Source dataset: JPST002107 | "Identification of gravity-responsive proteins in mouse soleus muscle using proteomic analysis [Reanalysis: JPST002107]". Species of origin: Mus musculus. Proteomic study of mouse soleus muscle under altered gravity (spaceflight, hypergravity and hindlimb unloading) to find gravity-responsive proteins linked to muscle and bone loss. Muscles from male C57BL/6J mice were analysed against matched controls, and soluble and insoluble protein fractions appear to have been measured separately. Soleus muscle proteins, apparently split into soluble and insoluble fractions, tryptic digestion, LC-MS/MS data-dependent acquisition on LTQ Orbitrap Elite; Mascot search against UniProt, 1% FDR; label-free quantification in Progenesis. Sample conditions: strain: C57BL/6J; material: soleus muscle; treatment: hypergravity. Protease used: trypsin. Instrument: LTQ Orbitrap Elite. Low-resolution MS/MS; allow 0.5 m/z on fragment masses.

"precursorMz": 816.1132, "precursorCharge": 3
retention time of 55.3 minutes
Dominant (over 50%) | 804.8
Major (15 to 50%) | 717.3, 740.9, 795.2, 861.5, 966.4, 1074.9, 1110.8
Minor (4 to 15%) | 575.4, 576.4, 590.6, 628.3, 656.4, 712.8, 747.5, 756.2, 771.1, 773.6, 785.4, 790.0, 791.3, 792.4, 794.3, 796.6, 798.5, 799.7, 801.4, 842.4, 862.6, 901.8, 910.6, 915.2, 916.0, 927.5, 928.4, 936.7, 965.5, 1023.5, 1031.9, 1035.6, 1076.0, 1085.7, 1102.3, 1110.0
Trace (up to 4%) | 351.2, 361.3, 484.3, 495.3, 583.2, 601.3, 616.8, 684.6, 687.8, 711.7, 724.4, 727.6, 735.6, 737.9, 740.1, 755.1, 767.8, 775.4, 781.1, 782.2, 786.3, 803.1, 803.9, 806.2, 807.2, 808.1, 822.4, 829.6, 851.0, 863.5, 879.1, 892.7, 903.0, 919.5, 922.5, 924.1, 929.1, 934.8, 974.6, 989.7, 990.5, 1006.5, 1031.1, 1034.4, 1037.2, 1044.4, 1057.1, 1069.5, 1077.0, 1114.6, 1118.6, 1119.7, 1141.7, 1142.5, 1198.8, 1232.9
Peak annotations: 361.3 y3 +TIK | 575.4 y5 +TI | 747.5 y7 +GD | 861.5 y8 +N | 989.7 y9 +K | 1118.6 y10 +E | 915.2 y16(2+) | 965.5 y17(2+) +T | 1074.9 y19(2+) +SM | 785.4 b7-H2O | 927.5 b17-H2O(2+) | 576.4 y5+i | 786.3 b7-H2O+i | 862.6 y8+i | 990.5 y9+i
Sequence: QVASMTK[+57.0215]PTTIIEKNGDTITIK
Posterior probability: 0.90
Modified residues: carbamidomethylation on K7 | Chemical formula: C105H184N28O36S | Calculated monoisotopic mass: 2445.3149 Da | Mass error: +1.2 ppm | Bond coverage: 9 of 21 | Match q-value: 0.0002 | Protein's organism: Mus musculus | Precursor neutral mass: 2445.318 Da